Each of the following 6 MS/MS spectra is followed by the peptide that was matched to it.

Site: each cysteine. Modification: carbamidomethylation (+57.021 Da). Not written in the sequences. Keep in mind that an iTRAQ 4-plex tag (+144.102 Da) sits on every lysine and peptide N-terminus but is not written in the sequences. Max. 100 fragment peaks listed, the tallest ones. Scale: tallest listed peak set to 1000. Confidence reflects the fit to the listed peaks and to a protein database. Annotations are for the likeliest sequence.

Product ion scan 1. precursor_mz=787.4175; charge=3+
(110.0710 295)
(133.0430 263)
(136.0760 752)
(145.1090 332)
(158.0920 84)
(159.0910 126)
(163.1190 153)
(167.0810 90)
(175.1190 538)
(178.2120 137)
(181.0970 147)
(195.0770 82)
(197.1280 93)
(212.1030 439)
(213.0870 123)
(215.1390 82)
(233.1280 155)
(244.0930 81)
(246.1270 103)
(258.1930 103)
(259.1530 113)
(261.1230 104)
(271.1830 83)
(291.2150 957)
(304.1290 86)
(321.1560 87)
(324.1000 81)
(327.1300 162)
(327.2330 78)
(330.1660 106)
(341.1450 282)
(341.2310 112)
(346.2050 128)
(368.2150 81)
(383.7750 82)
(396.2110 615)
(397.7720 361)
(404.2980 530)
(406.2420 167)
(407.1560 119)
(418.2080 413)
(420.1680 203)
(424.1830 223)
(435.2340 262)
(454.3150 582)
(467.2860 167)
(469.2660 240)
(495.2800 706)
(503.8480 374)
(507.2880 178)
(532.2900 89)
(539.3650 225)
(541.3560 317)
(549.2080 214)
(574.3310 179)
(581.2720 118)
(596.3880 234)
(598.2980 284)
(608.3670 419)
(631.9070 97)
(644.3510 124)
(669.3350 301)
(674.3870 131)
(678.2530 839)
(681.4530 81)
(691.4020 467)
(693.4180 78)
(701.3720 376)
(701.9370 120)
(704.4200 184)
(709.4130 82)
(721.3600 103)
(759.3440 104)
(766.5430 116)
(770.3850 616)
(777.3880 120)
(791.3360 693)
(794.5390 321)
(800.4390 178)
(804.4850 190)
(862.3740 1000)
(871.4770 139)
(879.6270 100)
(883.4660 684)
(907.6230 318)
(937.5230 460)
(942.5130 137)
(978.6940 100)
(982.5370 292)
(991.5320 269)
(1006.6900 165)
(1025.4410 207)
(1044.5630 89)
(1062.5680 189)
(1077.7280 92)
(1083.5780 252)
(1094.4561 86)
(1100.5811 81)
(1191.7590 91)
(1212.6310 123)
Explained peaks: 136.0760 imm(Y), 495.2800 b3+, 883.4660 y7+, 770.3850 y6+, 396.2110 b2+, 175.1190 y1+, 691.4020 b5-H2O+, 937.5230 b7+, 608.3670 b4+, 418.2080 y3-NH3+, 701.3720 y18+++, 145.1090 cleaved tag, 669.3350 y5+, 110.0710 imm(H), 982.5370 y8+, 598.2980 y4+, 341.1450 int. PNE, 435.2340 y3+, 1083.5780 y9+, 469.2660 b7++, 804.4850 b6-H2O+, 467.2860 a3+, 327.1300 int. DPN, 346.2050 b5-H2O++, 1212.6310 y10+, 581.2720 y4-NH3+, 259.1530 b1+, 330.1660 int. TID, 321.1560 y2-NH3+, 158.0920 y1-NH3+, 709.4130 b5+, 368.2150 a2+
Ranking:
* NHVITIDPNETVLTAYPYR - 0.99
Neutral mass: 2359.231 Da

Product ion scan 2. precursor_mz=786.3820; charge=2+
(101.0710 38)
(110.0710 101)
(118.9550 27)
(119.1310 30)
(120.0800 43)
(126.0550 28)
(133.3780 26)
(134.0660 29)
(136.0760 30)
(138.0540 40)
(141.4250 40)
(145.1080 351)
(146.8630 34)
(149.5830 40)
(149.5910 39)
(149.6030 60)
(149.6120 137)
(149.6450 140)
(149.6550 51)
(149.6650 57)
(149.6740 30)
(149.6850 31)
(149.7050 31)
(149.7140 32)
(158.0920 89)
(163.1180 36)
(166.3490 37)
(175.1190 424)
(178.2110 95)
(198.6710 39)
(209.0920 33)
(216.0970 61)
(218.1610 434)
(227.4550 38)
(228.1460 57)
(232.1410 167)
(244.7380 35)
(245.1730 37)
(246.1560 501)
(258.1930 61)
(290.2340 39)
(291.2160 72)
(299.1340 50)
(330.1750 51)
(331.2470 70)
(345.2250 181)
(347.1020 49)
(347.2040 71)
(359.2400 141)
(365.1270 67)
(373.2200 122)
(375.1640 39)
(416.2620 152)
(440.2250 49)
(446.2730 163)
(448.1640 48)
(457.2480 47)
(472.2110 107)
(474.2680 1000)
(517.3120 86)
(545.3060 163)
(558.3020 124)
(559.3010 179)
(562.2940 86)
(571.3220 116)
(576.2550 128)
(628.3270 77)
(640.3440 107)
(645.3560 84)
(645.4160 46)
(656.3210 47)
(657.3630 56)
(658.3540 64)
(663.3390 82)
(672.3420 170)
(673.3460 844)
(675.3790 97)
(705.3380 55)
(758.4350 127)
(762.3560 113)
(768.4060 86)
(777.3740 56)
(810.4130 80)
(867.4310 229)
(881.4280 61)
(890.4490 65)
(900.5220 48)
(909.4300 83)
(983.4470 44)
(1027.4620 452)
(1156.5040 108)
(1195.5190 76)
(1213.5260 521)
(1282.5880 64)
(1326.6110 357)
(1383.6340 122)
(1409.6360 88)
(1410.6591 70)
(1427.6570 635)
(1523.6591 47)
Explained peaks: 1213.5260 y11+, 246.1560 b1+, 1027.4620 y9+, 218.1610 a1+, 175.1190 y1+, 1326.6110 b11+, 145.1080 cleaved tag, 867.4310 y8+, 545.3060 b4+, 416.2620 b3+, 359.2400 b2+, 762.3560 b6+, 1156.5040 y10+, 158.0920 y1-NH3+, 562.2940 y5+, 517.3120 a4+, 909.4300 b7+, 663.3390 y6+, 810.4130 y7+, 1195.5190 y11-H2O+, 347.2040 y3+, 331.2470 a2+, 365.1270 int. CGF, 881.4280 a7+, 228.1460 y2-H2O+, 777.3740 prec-H2O++, 705.3380 b5+, 330.1750 y3-NH3+, 347.1020 int. GEC, 457.2480 y4-H2O+, 120.0800 imm(F), 101.0710 imm(Q)
Ranking:
* TLGECGFTSQTAR - 0.99
Neutral mass: 1570.749 Da

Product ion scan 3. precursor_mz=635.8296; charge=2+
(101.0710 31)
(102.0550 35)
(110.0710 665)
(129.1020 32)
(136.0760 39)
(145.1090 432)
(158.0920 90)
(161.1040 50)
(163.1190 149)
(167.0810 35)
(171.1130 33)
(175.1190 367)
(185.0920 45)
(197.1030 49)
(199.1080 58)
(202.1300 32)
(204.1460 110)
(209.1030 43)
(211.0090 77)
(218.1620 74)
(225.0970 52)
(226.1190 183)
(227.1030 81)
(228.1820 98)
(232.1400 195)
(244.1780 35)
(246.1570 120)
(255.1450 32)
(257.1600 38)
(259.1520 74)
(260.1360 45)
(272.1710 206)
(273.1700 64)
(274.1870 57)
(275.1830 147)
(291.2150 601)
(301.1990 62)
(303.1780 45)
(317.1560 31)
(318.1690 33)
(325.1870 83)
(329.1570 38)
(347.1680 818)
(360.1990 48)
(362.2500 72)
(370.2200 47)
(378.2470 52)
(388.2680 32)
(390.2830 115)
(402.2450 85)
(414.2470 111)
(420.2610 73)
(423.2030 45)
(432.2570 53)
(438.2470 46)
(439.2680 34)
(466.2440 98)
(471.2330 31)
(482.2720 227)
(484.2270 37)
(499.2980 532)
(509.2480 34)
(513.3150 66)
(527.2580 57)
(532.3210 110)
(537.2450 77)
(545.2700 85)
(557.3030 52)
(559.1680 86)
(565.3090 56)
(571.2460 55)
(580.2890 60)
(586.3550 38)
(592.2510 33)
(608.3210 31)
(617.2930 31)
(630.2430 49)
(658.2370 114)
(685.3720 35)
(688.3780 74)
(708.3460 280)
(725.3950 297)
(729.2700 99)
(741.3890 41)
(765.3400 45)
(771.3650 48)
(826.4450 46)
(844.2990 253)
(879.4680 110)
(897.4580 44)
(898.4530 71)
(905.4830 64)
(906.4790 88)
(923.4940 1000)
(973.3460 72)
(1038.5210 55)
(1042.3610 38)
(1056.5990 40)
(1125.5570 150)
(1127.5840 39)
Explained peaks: 923.4940 y8+, 347.1680 b2+, 499.2980 y4+, 145.1090 cleaved tag, 175.1190 y1+, 725.3950 y6+, 482.2720 y4-NH3+, 232.1400 b1+, 204.1460 a1+, 158.0920 y1-NH3+, 906.4790 y8-H2O+ isotope, 402.2450 y3+, 545.2700 b4+, 325.1870 int. PQV, 905.4830 y8-H2O+, 527.2580 b4-H2O+, 274.1870 y2+, 1038.5210 y9+, 771.3650 b6+, 826.4450 y7+, 329.1570 b2-H2O+, 257.1600 y2-NH3+, 102.0550 imm(E), 101.0710 imm(Q)
Ranking:
* SDPTPEPQVR picked at isotope +1 - 0.99
Neutral mass: 1269.645 Da (M+1 peak)

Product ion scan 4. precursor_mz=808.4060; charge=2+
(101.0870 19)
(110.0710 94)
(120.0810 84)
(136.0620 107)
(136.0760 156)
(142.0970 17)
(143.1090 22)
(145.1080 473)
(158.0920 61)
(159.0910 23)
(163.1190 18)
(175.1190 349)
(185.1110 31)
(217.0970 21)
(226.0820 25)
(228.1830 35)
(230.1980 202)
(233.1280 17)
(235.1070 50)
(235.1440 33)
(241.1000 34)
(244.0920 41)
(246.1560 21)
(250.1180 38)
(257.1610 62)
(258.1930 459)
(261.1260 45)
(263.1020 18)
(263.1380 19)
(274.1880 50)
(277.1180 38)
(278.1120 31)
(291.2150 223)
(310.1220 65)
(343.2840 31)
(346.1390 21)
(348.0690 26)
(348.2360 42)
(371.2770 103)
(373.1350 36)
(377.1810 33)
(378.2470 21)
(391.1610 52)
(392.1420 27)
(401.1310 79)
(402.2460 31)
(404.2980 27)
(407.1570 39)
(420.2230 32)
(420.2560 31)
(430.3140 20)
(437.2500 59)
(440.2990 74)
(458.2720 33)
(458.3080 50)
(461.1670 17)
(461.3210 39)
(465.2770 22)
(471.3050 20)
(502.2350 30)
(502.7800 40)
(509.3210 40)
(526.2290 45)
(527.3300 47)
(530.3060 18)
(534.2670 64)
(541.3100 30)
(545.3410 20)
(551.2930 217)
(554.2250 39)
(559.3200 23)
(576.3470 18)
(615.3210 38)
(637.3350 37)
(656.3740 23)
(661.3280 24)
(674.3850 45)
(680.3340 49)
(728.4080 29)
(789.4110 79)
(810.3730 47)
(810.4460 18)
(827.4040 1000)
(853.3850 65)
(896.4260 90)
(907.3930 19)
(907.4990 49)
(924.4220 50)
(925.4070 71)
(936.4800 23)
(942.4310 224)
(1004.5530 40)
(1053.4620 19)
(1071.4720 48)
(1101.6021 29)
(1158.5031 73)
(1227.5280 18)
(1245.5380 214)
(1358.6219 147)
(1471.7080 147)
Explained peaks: 827.4040 y6+, 145.1080 cleaved tag, 258.1930 b1+, 175.1190 y1+, 942.4310 y7+, 551.2930 y4+, 1245.5380 y10+, 230.1980 a1+, 136.0760 imm(Y), 1358.6219 y11+, 371.2770 b2+, 120.0810 imm(F), 789.4110 b6+, 440.2990 b3-H2O+, 1158.5031 y9+, 925.4070 y7-NH3+, 534.2670 y4-NH3+, 257.1610 y2-NH3+, 158.0920 y1-NH3+, 437.2500 y3+, 391.1610 int. FEN, 924.4220 y7-H2O+, 235.1070 int. N(deam)F-CO, 458.3080 b3+, 274.1880 y2+, 680.3340 y5+, 1071.4720 y8+, 527.3300 b4-H2O+, 810.3730 y6-NH3+, 674.3850 b5+, 244.0920 int. EN, 554.2250 int. FENY, 407.1570 int. ENY, 250.1180 int. NY-CO, 277.1180 int. FE, 235.1440 int. YV-CO, 377.1810 int. NYV, 420.2230 y3-NH3+, 278.1120 int. NY, 343.2840 a2+, 392.1420 int. EN(deam)F, 226.0820 int. EN-H2O, 936.4800 b7+, 656.3740 b5-H2O+, 430.3140 a3+, 545.3410 b4+, 263.1380 int. YV, 1053.4620 y8-H2O+, 1227.5280 y10-H2O+, 263.1020 int. N(deam)F
Ranking:
* LISSEN(deam)FENYVR - 0.99
Neutral mass: 1614.797 Da

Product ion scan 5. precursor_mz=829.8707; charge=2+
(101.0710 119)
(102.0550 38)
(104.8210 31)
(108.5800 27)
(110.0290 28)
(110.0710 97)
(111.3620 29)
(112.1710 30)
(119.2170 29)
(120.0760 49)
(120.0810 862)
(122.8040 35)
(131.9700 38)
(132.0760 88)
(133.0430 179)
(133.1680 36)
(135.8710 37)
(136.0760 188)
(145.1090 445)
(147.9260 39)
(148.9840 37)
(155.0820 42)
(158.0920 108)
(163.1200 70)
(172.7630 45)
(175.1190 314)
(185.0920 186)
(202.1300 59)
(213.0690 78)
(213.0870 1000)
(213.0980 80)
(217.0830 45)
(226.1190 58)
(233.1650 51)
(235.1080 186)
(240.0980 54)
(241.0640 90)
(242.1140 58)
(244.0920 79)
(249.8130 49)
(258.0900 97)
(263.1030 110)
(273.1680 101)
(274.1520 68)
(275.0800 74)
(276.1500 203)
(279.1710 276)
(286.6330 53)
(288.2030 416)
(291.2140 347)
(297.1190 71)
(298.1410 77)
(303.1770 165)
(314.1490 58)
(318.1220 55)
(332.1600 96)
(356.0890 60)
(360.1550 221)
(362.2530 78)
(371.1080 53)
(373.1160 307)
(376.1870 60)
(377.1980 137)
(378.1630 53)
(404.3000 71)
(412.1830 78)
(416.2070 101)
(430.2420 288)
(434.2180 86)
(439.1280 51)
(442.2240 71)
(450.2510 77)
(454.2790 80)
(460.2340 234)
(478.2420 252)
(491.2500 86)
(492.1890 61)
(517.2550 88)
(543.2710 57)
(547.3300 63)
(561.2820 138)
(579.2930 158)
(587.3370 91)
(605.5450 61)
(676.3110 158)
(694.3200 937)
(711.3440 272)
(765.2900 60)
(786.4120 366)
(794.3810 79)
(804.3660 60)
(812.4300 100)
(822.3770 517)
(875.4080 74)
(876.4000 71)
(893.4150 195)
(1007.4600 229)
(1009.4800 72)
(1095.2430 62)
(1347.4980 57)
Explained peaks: 694.3200 b5+, 120.0810 imm(F), 822.3770 b6+, 145.1090 cleaved tag, 373.1160 int. CPD, 279.1710 y2+, 478.2420 b3+, 460.2340 b3-H2O+, 1007.4600 b8+, 360.1550 int. PDF, 276.1500 b1+, 893.4150 b7+, 133.0430 imm(C(cam)), 676.3110 b5-H2O+, 579.2930 b4+, 561.2820 b4-H2O+, 377.1980 b2+, 101.0710 imm(Q), 491.2500 y4+, 794.3810 a6+, 450.2510 a3+, 875.4080 b7-H2O+, 376.1870 y3-H2O+, 804.3660 b6-H2O+
Ranking:
* MTTTDQANCPDFL picked at isotope +1 - 0.99
Neutral mass: 1657.727 Da (M+1 peak)

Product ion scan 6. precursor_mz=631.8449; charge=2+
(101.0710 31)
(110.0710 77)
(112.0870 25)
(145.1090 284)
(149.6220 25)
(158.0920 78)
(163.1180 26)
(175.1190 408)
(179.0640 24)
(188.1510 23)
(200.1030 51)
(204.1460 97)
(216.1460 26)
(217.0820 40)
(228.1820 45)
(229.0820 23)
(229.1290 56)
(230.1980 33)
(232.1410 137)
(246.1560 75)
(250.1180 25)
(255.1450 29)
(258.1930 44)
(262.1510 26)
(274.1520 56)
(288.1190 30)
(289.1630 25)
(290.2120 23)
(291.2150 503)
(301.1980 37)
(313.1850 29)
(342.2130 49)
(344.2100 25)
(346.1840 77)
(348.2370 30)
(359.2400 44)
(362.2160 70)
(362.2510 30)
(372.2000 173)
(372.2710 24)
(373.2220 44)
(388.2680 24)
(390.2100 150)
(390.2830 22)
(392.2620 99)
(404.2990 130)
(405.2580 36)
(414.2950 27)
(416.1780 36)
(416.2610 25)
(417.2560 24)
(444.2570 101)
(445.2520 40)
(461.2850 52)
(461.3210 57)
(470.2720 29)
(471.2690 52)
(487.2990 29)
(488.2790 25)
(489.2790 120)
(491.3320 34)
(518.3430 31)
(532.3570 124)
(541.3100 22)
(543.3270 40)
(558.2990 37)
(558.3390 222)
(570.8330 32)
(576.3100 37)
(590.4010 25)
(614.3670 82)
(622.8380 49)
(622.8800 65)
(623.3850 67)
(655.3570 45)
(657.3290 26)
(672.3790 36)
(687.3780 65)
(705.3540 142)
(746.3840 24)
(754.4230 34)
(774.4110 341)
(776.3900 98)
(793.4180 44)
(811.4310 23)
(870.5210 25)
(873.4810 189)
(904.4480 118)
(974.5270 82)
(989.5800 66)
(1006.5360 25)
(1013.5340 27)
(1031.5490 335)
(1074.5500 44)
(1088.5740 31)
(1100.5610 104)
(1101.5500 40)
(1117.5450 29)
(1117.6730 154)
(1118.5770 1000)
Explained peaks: 175.1190 y1+, 774.4110 y7+, 1031.5490 y10+, 145.1090 cleaved tag, 558.3390 y5+, 873.4810 y8+, 372.2000 b3-H2O+, 390.2100 b3+, 705.3540 b6+, 232.1410 b1+, 489.2790 b4+, 904.4480 b8+, 776.3900 b7+, 204.1460 a1+, 974.5270 y9+, 158.0920 y1-NH3+, 246.1560 y2+, 362.2160 a3+, 687.3780 y6+, 229.1290 y2-NH3+, 471.2690 b4-H2O+, 461.2850 a4+, 200.1030 int. AQ, 622.8380 prec-H2O++, 342.2130 y3-NH3+, 359.2400 y3+, 217.0820 int. SE, 558.2990 b5-H2O+, 576.3100 b5+, 416.1780 int. SEAQ, 1088.5740 b10+, 101.0710 imm(Q), 288.1190 int. SEA, 470.2720 y4-NH3+, 487.2990 y4+, 313.1850 int. AQL, 1013.5340 y10-H2O+, 289.1630 b2+, 112.0870 imm(R-NH3), 541.3100 y5-NH3+
Ranking:
* SGTVSEAQLAR - 0.99
Neutral mass: 1261.675 Da
Cleavage: one end was not made by the enzyme

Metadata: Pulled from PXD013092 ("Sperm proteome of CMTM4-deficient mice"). The sample comes from Mus musculus. Experimental condition: material: sperm; itraq mix: Cmtm4 knockout and wild type. The protease used was trypsin. Run on Q Exactive.